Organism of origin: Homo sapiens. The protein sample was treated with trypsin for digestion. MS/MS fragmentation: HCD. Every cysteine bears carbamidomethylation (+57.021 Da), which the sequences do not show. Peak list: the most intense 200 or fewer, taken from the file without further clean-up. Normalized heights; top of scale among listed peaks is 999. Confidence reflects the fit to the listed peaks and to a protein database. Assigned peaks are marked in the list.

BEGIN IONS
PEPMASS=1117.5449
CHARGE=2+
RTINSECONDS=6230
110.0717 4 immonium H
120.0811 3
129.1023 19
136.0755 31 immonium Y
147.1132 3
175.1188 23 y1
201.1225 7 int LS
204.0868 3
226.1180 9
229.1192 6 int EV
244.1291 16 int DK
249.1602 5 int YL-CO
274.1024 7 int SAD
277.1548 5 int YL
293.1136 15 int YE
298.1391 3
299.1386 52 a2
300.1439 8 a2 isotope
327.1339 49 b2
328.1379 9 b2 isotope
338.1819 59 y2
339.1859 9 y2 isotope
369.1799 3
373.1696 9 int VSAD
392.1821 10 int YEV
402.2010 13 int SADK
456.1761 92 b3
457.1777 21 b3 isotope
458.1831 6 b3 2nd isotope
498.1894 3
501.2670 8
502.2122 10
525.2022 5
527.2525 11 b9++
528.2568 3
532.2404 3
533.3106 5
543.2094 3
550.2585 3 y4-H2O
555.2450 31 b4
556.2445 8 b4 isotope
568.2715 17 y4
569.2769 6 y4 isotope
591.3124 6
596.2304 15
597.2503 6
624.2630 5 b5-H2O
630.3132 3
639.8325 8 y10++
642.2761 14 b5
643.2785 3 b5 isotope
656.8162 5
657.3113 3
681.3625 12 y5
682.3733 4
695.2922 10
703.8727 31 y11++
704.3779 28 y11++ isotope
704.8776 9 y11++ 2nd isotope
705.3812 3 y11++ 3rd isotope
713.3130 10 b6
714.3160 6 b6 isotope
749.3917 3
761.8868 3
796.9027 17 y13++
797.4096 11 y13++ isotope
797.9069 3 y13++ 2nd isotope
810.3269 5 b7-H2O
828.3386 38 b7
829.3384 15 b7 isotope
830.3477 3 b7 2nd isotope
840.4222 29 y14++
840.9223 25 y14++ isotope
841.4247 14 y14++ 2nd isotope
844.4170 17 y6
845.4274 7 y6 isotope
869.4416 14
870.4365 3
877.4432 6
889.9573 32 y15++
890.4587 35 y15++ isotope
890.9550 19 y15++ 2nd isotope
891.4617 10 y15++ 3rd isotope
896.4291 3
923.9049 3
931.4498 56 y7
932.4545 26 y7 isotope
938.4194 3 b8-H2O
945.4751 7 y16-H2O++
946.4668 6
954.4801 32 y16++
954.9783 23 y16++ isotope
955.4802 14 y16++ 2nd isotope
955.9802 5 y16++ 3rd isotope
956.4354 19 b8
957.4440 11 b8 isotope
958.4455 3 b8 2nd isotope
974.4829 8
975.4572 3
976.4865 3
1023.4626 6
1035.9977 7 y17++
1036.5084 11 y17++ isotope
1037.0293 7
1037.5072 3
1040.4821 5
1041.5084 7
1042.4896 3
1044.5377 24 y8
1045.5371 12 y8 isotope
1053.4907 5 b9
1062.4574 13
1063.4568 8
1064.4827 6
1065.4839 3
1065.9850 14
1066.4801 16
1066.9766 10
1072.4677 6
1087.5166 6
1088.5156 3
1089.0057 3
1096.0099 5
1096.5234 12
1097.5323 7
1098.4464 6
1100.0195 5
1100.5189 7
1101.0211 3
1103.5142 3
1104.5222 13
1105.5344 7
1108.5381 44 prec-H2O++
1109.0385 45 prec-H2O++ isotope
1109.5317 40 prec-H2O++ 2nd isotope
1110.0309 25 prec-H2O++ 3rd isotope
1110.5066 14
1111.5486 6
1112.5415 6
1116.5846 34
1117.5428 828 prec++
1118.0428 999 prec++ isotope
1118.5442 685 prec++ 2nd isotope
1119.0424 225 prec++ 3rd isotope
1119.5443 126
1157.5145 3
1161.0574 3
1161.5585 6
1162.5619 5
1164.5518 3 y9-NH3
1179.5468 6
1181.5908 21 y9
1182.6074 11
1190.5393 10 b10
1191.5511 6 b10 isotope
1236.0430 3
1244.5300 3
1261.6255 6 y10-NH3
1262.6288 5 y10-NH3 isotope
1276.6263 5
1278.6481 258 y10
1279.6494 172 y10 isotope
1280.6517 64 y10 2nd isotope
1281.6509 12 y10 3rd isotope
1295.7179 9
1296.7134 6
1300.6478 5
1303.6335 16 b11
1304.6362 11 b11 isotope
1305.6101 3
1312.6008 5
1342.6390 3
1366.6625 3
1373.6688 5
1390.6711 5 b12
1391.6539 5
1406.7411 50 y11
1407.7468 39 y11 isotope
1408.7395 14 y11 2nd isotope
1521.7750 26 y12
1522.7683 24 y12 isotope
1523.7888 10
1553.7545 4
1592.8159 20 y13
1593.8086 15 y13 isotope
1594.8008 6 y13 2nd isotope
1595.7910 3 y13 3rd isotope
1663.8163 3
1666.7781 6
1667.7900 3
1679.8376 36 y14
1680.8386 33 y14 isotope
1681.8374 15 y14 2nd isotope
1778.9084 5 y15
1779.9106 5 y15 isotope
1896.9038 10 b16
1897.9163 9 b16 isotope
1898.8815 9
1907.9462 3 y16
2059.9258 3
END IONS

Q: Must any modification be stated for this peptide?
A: No, nothing to report.

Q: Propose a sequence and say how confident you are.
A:
  YYEVSADKPHLSYLTEYR - almost certain

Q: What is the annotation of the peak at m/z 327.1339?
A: m/z 327.1339 is assigned as b2, that is, the first 2 residues (YY), charge 1+.

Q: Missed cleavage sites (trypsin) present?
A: Count: 0.